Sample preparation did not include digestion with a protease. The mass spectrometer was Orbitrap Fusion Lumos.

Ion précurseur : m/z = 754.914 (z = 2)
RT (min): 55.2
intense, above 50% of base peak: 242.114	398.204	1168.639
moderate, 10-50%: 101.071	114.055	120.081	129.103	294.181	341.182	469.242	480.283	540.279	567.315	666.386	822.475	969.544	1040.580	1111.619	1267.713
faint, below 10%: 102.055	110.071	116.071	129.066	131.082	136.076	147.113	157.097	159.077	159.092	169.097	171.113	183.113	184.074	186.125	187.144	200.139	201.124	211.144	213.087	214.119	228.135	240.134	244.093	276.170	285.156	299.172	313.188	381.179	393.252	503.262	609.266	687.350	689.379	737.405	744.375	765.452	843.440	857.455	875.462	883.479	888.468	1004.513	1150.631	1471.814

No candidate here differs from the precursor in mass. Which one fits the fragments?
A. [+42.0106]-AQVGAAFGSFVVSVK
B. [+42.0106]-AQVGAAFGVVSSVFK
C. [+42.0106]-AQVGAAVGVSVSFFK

Option B.

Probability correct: 90%
Assigned peaks:
m/z 147.113: y(1)
m/z 294.181: y(2)
m/z 393.252: y(3)
m/z 480.283: y(4)
m/z 567.315: y(5)
m/z 666.386: y(6)
m/z 765.452: y(7)
m/z 822.475: y(8)
m/z 969.544: y(9)
m/z 1040.580: y(10)
m/z 1111.619: y(11)
m/z 1168.639: y(12)
m/z 1267.713: y(13)
m/z 114.055: b(1)
m/z 242.114: b(2)
m/z 341.182: b(3)
m/z 398.204: b(4)
m/z 469.242: b(5)
m/z 540.279: b(6)
m/z 687.350: b(7)
m/z 744.375: b(8)
m/z 843.440: b(9)
m/z 129.103: y(1)-H2O
m/z 276.170: y(2)-H2O
m/z 1150.631: y(12)-H2O
m/z 689.379: y(14)-H2O++
m/z 381.179: b(4)-NH3
m/z 214.119: a(2)
m/z 313.188: a(3)
m/z 129.066: int. GA
m/z 157.097: int. VG
m/z 200.139: int. QV-CO
m/z 228.135: int. QV
m/z 285.156: int. QVG
m/z 299.172: int. VGAA
m/z 101.071: immonium Q
m/z 120.081: immonium F